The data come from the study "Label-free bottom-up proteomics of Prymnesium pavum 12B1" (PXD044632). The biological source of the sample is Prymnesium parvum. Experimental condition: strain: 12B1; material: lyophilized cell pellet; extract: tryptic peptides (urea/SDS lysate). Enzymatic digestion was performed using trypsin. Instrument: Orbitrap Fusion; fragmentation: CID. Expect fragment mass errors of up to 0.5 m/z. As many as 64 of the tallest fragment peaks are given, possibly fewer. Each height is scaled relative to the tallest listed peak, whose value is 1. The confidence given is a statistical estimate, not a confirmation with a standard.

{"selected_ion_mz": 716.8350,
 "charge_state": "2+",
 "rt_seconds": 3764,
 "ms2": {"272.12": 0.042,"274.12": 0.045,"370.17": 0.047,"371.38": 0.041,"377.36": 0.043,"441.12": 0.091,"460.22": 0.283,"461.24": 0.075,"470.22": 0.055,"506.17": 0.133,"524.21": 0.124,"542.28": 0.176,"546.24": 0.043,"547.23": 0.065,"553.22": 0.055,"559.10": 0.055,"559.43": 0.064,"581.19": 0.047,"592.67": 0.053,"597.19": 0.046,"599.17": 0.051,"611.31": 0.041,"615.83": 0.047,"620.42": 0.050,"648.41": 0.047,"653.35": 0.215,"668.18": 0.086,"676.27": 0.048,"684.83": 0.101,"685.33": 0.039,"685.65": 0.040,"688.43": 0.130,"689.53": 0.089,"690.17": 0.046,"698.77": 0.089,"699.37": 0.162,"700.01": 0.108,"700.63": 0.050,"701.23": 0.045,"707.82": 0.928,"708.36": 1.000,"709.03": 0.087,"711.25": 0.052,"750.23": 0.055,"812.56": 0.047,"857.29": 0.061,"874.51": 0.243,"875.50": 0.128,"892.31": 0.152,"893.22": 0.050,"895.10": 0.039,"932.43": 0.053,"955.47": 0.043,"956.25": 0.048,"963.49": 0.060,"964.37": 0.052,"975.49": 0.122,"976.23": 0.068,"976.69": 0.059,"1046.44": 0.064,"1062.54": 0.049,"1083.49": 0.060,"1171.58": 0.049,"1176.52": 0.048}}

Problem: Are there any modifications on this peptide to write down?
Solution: No, there is none to report.

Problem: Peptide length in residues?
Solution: Its length is 12 residues.

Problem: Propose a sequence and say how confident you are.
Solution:
1. QEEATGEEVWVR, 0.99

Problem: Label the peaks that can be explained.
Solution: y2 274.12, b3-17 370.17, b4-17 441.12, y3 460.22, y3+i 461.24, y9^2 524.21, b5-17 542.28, y5 688.43, parent-18^2 707.82, y7 874.51, y7+i 875.50, b9-18 955.47, y8 975.49, y9 1046.44

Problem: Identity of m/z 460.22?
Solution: The m/z 460.22 peak is y3, meaning the last 3 residues (WVR), charge 1+.

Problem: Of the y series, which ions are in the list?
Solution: y2, y3, y5, y7, y8 and y9.